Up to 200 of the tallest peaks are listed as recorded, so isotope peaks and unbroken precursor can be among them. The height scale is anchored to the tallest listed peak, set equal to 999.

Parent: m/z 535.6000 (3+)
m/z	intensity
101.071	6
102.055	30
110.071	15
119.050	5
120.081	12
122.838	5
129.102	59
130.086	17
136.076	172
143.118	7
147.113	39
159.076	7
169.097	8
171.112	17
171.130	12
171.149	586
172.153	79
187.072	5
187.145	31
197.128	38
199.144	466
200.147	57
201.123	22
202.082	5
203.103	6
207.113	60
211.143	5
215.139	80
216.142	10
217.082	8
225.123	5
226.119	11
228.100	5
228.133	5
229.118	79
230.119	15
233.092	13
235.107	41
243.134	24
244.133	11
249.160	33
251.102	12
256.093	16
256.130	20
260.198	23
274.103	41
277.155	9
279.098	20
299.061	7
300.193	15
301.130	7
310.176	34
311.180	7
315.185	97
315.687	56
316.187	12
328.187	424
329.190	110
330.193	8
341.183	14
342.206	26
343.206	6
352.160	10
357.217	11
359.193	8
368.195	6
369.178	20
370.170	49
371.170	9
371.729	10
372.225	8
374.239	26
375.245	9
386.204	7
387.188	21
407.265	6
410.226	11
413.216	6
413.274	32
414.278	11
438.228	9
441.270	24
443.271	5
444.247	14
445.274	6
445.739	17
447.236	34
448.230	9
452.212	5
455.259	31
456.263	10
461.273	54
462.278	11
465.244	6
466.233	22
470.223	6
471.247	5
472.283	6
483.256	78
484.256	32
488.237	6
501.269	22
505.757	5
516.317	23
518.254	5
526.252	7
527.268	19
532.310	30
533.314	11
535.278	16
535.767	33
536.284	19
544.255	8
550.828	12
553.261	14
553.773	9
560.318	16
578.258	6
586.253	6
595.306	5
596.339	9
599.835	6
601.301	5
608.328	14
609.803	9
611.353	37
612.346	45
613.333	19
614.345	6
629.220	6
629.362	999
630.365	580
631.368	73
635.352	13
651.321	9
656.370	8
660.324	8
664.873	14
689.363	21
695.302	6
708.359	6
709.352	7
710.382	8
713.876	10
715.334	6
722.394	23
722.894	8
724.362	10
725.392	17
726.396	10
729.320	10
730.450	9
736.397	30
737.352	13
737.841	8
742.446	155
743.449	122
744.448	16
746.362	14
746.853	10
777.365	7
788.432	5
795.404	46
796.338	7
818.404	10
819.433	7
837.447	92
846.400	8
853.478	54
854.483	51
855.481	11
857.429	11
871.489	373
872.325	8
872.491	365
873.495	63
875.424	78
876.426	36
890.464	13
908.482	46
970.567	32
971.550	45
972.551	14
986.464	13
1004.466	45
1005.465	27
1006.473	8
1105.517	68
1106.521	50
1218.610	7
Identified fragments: 147.113 (y1); 310.176 (y2); 447.236 (y3); 560.318 (y4); 689.363 (y5); 818.404 (y6); 875.424 (y7); 1004.466 (y8); 1105.517 (y9); 553.261 (y9++); 1218.610 (y10); 609.803 (y10++); 660.324 (y11++); 746.362 (y13++); 171.112 (b2); 387.188 (b4); 129.102 (y1-H2O); 130.086 (y1-NH3); 986.464 (y8-H2O); 544.255 (y9-H2O++); 651.321 (y11-H2O++); 737.352 (y13-H2O++); 737.841 (y13-NH3++); 369.178 (b4-H2O); 143.118 (a2); 359.193 (a4); 102.055 (Imm-E); 110.071 (Imm-H); 136.076 (Imm-Y); 311.180 (y2 iso1); 876.426 (y7 iso1); 1005.465 (y8 iso1); 1006.473 (y8 iso2); 1106.521 (y9 iso1)
Putative peptide: IGDTLTEGEELHYK - very likely
Modifications: none | Share of listed intensity explained: 12% | Cleavages seen: 13 of 13 | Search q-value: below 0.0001 | Protein match: Peptide chain release factor 3 (prfC, F0RA27) | Position in protein: 372-385
Looks chimeric with: VVEIPASNLK (2+), giving 199.144 (b2); 260.198 (y2); 328.187 (b3); 374.239 (y3); 441.270 (b4); 461.273 (y4); 532.310 (y5); 629.362 (y6); 742.446 (y7); 871.489 (y8)

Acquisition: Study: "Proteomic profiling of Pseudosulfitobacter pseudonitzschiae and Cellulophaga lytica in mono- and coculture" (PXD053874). Organisms in this study: Cellulophaga lytica and Pseudosulfitobacter pseudonitzschiae. The sample: material: cells from agar colonies; medium: RMAR agar (1.2% agar). Peptides were generated by digestion with trypsin. Mass spectrometer Orbitrap Exploris 480, fragmentation HCD.